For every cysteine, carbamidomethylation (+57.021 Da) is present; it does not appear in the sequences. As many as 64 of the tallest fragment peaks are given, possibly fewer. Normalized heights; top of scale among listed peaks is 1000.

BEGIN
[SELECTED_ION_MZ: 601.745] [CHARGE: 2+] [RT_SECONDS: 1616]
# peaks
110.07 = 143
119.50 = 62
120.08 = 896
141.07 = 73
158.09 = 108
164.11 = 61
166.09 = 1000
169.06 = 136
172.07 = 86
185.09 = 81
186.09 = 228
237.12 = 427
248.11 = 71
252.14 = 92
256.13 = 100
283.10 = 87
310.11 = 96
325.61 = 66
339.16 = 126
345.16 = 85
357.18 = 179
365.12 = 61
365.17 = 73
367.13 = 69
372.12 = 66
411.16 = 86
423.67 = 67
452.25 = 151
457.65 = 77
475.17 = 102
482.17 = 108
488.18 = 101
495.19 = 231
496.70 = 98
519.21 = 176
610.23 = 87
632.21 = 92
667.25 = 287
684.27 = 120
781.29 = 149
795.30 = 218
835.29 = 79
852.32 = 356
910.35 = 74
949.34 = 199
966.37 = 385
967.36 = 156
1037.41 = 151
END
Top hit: GQDGHGDQGNAF
Estimated confidence: 99%
Chemical formula: C48H67N17O20 | Monoisotopic mass: 1201.4748 Da | Bonds covered: 7 of 11 | Source protein: Keratinocyte proline-rich protein (KPRP, Q5T749) | Precursor neutral mass: 1201.475 Da | Order not fixed by the main ion series: G1-Q2, D3-H5, G6-D7
Peak assignments: 110.07: immonium H; 120.08: immonium F; 158.09: a2; 166.09: y1; 169.06: b2-NH3; 172.07: int(GN); 186.09: b2; 237.12: y2; 283.10: b3-H2O; 310.11: int(DGH); 475.17: b10-NH3^2; 495.19: b5; 519.21: b11^2; 667.25: b7; 795.30: b8; 852.32: b9; 949.34: b10-NH3; 966.37: b10; 1037.41: b11

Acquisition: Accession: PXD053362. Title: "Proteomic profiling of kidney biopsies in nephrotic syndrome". Source species: Homo sapiens. Protease used: trypsin. Instrument: Orbitrap Exploris 480; fragmentation: HCD.